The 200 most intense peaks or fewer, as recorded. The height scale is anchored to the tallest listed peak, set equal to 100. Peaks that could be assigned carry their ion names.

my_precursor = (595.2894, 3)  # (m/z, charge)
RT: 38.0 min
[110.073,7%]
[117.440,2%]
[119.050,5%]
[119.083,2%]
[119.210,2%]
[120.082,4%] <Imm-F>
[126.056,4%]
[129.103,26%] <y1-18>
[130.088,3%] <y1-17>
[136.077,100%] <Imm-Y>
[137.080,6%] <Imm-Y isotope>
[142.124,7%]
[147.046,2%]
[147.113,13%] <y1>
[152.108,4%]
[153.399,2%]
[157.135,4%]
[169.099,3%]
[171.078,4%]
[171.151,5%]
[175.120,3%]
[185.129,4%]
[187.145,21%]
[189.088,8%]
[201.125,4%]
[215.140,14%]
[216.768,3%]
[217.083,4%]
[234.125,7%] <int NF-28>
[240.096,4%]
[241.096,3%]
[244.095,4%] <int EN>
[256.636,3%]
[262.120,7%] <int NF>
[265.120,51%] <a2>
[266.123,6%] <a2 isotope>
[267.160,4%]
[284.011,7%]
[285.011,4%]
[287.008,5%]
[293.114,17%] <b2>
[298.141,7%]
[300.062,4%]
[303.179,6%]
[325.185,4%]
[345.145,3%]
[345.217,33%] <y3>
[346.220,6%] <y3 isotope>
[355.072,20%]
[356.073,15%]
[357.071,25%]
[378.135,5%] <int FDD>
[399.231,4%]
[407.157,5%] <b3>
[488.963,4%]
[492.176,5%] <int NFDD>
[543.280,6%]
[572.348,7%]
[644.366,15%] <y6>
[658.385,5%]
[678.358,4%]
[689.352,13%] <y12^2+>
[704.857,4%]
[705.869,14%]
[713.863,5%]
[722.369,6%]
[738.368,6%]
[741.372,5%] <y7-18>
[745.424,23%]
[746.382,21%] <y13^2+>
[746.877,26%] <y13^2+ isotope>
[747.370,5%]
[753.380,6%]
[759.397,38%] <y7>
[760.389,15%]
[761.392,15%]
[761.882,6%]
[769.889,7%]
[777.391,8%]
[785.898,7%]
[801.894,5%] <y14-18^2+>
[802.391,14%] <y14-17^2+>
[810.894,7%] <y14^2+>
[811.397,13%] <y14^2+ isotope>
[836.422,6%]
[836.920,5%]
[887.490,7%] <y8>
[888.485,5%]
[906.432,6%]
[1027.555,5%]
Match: YENFDDIKN[+0.9840]GLEPTK
How sure: 99%
Mods: deamidation on N9; Calculated mass: 1782.8312 Da; Explained intensity: 53%; Backbone bonds with an ion: 8 of 14; Source protein: Phosphatidylinositol 3-kinase catalytic subunit type 3 (PIK3C3, Q8NEB9); Observed mass: 1782.846 Da; Residues the ladder does not order: F4-I7, G10-E12, P13-T14

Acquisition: Sample organism: Homo sapiens. The sample was digested using trypsin. Fragment ions were generated by HCD.